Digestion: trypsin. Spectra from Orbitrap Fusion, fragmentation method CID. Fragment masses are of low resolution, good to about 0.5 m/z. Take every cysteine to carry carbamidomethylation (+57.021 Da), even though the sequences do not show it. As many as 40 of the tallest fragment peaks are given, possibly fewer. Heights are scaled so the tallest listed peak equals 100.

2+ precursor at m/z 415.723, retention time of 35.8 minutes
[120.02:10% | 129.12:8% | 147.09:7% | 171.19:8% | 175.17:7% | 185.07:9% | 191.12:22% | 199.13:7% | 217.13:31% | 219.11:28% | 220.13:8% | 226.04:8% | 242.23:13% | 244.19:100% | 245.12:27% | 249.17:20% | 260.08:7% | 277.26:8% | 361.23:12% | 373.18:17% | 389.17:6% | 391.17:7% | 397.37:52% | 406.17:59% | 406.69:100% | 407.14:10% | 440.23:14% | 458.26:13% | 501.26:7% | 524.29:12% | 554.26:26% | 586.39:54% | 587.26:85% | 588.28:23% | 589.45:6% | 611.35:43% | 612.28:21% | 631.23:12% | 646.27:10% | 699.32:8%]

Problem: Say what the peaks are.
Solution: 147.09 y1 +K, 244.19 y2 +P, 458.26 y4 +VD, 586.39 y5 +Q, 699.32 y6 +L, 245.12 b2 +ML, 373.18 b3 +Q, 587.26 b5 +VD, 129.12 y1-18, 440.23 y4-18, 217.13 a2, 406.69 precursor-18^2, 588.28 b5 M+1

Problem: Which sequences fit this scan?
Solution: MLQVDPK
Conf.: almost certain, 99%
Not ruled out: none

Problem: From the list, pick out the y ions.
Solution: y1, y2, y4, y5 and y6.

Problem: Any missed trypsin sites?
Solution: No missed cleavages.

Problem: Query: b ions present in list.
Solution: b2, b3 and b5.

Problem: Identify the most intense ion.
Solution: m/z 244.19 represents y2, namely the last 2 residues (PK), charge 1+.